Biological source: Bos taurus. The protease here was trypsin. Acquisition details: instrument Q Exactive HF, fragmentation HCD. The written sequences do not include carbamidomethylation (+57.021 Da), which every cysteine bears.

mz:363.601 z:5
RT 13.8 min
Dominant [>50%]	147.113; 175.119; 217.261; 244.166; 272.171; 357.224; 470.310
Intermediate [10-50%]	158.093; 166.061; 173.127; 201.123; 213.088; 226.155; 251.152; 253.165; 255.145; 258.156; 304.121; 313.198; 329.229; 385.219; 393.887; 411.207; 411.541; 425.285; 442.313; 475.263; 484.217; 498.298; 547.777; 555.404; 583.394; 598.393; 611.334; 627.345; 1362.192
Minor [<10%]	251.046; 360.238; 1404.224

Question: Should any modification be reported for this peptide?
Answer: No modification to report.

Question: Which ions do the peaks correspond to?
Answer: 175.12 is y1 +R | 272.17 is y2 +P | 611.33 is y5 +TTH | 547.78 is y9^2 | 411.21 is y10^3 +H | 258.16 is b2 +RT | 357.22 is b3 +V | 470.31 is b4 +I | 583.39 is b5 +I | 158.09 is y1-17 | 255.15 is y2-17 | 329.23 is a3 | 442.31 is a4 | 173.13 is int TV-28 | 201.12 is int TV | 213.09 is int PD | 251.15 is int IH | 484.22 is int DRPD | 411.54 is y10^3+i

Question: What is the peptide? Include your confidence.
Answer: RTVIIHDRPDTTHPR
Chance of being right: 99%
Lower-ranked matches: none found

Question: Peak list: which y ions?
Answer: y1, y2, y5, y9 and y10.